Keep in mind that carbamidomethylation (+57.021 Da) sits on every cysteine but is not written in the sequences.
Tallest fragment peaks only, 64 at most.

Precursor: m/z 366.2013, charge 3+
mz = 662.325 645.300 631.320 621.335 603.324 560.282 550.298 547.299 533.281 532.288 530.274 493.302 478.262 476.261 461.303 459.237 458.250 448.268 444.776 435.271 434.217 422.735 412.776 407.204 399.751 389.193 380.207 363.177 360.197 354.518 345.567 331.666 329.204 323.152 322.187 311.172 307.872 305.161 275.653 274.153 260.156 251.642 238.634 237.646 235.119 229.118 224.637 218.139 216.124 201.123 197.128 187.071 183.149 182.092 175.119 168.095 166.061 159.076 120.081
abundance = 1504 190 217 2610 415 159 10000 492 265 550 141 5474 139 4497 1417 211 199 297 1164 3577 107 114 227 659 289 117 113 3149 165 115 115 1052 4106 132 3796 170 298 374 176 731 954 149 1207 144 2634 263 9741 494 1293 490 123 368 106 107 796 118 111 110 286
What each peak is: 175.119: y1 +R | 322.187: y2 +F | 435.271: y3 +L | 218.139: y3++ | 550.298: y4 +D | 275.653: y4++ | 621.335: y5 +A | 311.172: y5++ | 235.119: b2 +PH | 363.177: b3 +Q | 182.092: b3++ | 476.261: b4 +I | 238.634: b4++ | 547.299: b5 +A | 274.153: b5++ | 662.325: b6 +D | 331.666: b6++ | 305.161: y2-NH3 | 532.288: y4-H2O | 603.324: y5-H2O | 422.735: y7-H2O++ | 458.250: b4-H2O | 459.237: b4-NH3 | 530.274: b5-NH3 | 645.300: b6-NH3 | 323.152: b6-NH3++ | 448.268: a4 | 360.197: prec-H2O+++ | 159.076: internal AD-CO | 187.071: internal AD | 201.123: internal DL-CO | 229.118: internal DL | 120.081: imm(F)
First choice: PHQIADLFR, probability 0.99
Modifications: none | Share of listed intensity explained: 60% | Stretches of unproven order: P1-H2

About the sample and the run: Sample details: run type: standard. Fragment ions were generated by HCD. No biological sample was used; the peptides were synthesised.